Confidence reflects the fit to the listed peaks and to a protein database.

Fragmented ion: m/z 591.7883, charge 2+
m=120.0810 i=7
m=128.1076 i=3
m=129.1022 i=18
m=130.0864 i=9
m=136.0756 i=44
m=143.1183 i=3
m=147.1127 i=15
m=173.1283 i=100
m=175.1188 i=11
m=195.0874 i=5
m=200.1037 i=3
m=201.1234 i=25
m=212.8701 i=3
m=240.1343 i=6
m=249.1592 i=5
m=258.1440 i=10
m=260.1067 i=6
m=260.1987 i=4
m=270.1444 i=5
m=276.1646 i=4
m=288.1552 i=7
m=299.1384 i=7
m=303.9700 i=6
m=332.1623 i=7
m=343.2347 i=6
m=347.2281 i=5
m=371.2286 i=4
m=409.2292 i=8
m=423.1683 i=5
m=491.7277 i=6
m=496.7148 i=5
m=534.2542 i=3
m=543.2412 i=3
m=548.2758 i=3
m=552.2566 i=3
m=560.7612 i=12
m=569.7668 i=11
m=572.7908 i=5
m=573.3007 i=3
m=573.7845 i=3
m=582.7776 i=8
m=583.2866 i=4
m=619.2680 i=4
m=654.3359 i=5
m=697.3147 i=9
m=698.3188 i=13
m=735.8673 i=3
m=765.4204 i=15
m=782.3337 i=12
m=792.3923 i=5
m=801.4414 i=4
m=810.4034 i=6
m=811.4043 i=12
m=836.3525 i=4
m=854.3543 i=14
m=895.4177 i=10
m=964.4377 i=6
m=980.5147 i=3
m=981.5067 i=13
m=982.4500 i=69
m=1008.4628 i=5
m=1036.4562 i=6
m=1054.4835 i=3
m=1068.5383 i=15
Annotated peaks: 147.11 y(1) | 619.27 y(5) | 782.33 y(6) | 895.42 y(7) | 982.45 y(8) | 491.73 y(8)²⁺ | 548.28 y(9)²⁺ | 201.12 b(2) | 288.16 b(3) | 1036.46 b(9) | 129.10 y(1)-H2O | 130.09 y(1)-NH3 | 964.44 y(8)-H2O | 270.14 b(3)-H2O | 810.40 b(7)-H2O | 173.13 a(2) | 1008.46 a(9) | 582.78 prec-H2O²⁺ | 136.08 imm(Y)
Top hit: SISLYYTGEK + a sodium ion in place of a proton (+21.982 Da) (site open)
Probability: 0.90
Source protein: Nucleolin (NCL, P19338)
Location: 458-467
Precursor neutral mass: 1181.562 Da

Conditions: The sample was taken from Homo sapiens. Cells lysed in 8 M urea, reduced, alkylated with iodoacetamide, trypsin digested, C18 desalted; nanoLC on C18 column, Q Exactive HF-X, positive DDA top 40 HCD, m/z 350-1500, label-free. The sample: strain: RD cell line; EV-A71 strain H; material: cells; medium: DMEM with 2% FBS; treatment: EV-A71 infection + Pien Tze Huang; dose: 20 µg/mL Pien Tze Huang; MOI 0.01; time: 24 h. Protease for the digest: trypsin. The experiment used HCD for fragmentation.